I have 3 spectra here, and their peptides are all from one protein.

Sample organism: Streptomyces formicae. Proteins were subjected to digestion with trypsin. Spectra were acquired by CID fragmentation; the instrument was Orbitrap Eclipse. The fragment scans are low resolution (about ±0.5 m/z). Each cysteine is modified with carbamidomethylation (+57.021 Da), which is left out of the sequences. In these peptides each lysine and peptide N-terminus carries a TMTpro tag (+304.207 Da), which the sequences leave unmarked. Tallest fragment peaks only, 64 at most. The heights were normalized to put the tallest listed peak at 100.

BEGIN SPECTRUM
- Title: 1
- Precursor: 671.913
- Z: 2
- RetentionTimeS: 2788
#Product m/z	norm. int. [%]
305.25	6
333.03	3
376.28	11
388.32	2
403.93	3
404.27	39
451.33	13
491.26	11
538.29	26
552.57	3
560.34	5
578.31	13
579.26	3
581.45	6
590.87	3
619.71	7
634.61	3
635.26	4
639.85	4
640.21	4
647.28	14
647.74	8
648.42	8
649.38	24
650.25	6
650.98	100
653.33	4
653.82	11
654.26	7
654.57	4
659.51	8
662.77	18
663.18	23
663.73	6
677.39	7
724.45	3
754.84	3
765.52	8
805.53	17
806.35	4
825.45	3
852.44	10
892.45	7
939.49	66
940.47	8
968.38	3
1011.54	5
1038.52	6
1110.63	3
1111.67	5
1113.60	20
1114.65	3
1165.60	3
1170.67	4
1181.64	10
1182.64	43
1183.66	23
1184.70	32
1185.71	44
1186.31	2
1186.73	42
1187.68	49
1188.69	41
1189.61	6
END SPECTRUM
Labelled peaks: y6 = 939.49, b1 = 404.27, y2 = 538.29, y3-17 or a4 = 649.38, p-18(2+) = 663.18, b5 = 805.53, b3 = 578.31, y1 = 451.33, b2 = 491.26, a1 = 376.28, y5 = 852.44, y6 iso1 = 940.47, y4 = 765.52, b4-18 = 659.51, b4 = 677.39, b6 = 892.45, b3-18 = 560.34, b5 iso1 = 806.35, b3 iso1 = 579.26
Suggested sequence: VSSVQSK (0.99)

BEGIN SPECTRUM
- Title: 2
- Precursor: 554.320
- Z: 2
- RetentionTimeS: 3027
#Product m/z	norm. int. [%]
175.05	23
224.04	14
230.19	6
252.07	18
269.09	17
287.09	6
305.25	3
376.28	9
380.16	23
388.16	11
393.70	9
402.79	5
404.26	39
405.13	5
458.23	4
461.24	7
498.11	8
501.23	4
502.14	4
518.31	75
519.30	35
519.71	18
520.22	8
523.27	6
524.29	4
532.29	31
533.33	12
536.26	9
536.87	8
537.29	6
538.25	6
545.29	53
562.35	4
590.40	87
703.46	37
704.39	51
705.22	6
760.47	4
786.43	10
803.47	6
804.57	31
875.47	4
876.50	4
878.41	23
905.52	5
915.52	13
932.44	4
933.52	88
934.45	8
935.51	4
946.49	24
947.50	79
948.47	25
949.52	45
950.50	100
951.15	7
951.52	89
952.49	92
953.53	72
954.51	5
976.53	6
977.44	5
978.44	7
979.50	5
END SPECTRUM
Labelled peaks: b6 = 933.52, b3 = 590.40, y4 = 518.31, p-18(2+) = 545.29, y6 = 704.39, b1 = 404.26, b4 = 703.46, b5 = 804.57, y1 = 175.05, b6-18 = 915.52, y3-17 = 388.16, b5-18 = 786.43, a1 = 376.28, b6 iso1 = 934.45, b2 = 461.24, y2-17 = 287.09, y6 iso1 = 705.22, a6 = 905.52, a3 = 562.35, y4-17 = 501.23
Suggested sequence: VGELTER (0.99)

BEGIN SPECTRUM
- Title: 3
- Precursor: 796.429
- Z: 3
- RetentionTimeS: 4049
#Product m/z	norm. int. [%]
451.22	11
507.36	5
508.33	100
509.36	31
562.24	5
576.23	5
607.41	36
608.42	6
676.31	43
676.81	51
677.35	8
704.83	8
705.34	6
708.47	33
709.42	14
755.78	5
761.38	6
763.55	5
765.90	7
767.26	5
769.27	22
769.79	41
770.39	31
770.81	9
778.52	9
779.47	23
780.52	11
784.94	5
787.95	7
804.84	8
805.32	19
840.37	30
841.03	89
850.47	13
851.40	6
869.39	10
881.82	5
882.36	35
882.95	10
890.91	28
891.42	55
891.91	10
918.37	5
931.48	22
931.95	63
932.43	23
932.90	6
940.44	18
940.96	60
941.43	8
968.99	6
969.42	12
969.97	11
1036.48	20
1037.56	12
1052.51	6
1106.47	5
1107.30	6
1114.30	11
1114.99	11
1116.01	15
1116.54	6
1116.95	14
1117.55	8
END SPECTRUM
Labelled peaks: y2 = 508.33, b15(2+) = 940.96, b14(2+) = 891.42, b9(2+) = 676.81, b11(2+) = 769.79, y3 = 607.41, y4 = 708.47, y2 iso1 = 509.36, b13(2+) = 840.37, y5 = 779.47, b15-18(2+) = 931.48, y8 = 1036.48, b12(2+) = 805.32, y4 iso1 = 709.42, y6 = 850.47, y8 iso1 = 1037.56, b16(2+) = 969.42, y5 iso1 = 780.52, y1 = 451.22, b10(2+) = 704.83, y6 iso1 = 851.40, y3 iso1 = 608.42, b7-17 = 1106.47, b7(2+) = 562.24
Suggested sequence: RDAAFEELDGEAATVGK (0.99)

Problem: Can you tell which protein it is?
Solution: Uncharacterized protein (KY5_2359c, A0A291Q7B8).

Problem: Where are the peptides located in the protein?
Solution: VGELTER (11-17), VSSVQSK (18-24), RDAAFEELDGEAATVGK (32-48).

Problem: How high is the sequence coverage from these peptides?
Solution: Sequence coverage: 31/126 residues, 25%.